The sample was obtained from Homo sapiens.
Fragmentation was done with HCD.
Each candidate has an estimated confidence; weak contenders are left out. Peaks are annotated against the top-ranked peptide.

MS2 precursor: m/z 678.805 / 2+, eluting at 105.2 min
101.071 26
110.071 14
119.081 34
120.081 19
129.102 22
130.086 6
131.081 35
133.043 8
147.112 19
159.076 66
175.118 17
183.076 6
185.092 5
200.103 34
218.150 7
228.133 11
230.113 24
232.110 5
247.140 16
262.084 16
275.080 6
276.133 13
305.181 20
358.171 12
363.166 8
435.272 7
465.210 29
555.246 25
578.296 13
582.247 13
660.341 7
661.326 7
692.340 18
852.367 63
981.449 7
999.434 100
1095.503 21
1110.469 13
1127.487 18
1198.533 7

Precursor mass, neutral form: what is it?
From (m/z − 1.00728) × 2 we get 1355.595 Da.

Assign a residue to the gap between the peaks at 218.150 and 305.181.
Difference 87.031, in line with serine (S) (residue mass 87.032).

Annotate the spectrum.
Q immonium 101.071; F immonium 120.081; y1-H2O 129.102; y1-NH3 130.086; a2 131.081; C(cam) immonium 133.043; y1 147.112; b2 159.076; int AQ 200.103; y2 218.150; int NI 228.133; b3 230.113; int C(cam)N 275.080; int QF 276.133; y3 305.181; b4 358.171; y4 465.210; y9-H2O²⁺ 555.246; y5 578.296; y6 692.340; y7 852.367; y8 999.434; y9-NH3 1110.469; y9 1127.487; y10 1198.533

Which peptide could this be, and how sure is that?
SAAQFC(cam)NIC(cam)SAK
Confidence: 0.99

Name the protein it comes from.
Vacuolar protein sorting-associated protein 41 homolog (VPS41, P49754), residues 830 to 841.

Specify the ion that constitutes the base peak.
The identity of the m/z 999.434 peak is y8: the last 8 residues (FCNICSAK), charge 1+.

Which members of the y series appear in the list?
y1, y2, y3, y4, y5, y6, y7, y8, y9 and y10.

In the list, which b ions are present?
b2, b3 and b4.